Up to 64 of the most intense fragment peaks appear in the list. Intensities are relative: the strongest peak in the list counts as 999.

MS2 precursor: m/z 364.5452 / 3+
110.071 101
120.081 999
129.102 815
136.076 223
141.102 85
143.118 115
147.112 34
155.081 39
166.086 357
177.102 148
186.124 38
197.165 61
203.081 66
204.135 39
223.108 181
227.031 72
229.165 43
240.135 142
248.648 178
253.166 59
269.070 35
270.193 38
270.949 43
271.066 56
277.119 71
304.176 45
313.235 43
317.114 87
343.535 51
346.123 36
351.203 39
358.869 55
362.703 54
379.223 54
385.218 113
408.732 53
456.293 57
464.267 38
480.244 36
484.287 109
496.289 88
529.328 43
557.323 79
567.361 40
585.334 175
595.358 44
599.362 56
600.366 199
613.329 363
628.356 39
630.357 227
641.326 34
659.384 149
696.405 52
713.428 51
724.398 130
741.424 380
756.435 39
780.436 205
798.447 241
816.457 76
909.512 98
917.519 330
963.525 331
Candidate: KIRDVEKGF (0.60); alternatively KLRDVEKGF (0.40)
Mass alone cannot separate the I and L versions.
Assigned peaks (best match): 166.086 = y1, 223.108 = y2, 351.203 = y3, 480.244 = y4, 963.525 = y8, 741.424 = b6, 496.289 = b4-NH3, 248.648 = b4-NH3++, 595.358 = b5-NH3, 724.398 = b6-NH3, 362.703 = b6-NH3++, 909.512 = b8-NH3, 713.428 = a6, 358.869 = parent-NH3+++, 385.218 = IRD internal, 484.287 = IRDV internal, 120.081 = F immonium

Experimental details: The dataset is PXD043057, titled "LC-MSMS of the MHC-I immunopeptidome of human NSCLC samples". Sample species: Homo sapiens. Experimental condition: material: lung tumor tissue; clinical group: non-small cell lung carcinoma; extract: MHC class I immunoprecipitation (W6/32), eluted peptides. No protease digestion was performed before the peptides were measured. Mass spectrometer: orbitrap.